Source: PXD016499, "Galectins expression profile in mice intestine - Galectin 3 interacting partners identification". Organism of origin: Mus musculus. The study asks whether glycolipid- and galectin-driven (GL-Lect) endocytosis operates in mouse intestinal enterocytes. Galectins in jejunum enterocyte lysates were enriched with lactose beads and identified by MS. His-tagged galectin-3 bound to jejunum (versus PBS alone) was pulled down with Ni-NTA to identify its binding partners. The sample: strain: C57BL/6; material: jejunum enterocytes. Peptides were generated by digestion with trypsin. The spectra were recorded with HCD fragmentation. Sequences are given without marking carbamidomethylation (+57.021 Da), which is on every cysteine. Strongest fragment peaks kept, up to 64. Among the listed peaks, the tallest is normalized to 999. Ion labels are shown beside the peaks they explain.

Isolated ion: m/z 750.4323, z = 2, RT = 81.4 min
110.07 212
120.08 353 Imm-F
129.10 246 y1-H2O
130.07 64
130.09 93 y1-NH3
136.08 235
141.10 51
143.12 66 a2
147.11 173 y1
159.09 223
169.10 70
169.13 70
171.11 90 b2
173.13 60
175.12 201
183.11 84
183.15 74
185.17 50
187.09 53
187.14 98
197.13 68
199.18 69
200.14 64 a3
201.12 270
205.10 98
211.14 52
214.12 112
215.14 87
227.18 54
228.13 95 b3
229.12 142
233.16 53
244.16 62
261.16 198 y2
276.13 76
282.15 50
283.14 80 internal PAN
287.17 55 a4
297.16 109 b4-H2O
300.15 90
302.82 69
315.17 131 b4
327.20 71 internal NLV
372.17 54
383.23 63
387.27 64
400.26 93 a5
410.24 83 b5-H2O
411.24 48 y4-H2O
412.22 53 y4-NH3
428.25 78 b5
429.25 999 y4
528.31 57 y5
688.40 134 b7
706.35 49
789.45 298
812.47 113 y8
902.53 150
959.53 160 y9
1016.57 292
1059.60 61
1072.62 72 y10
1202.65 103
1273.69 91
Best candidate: LGGSLLFGNLVPANK (99%)
Mods: none; Calculated mass: 1498.8508 Da; Explained intensity: 47%; Bond coverage: 10 of 14; Species: Mus musculus; Precursor neutral mass: 1498.850 Da
Apparently also in the isolation window: EVAWNLTSVDLVR [z=2] - y1 175.12, b2 229.12, b3 300.15, y3 387.27, y7 789.45, y8 902.53, y9 1016.57, y10 1202.65, y11 1273.69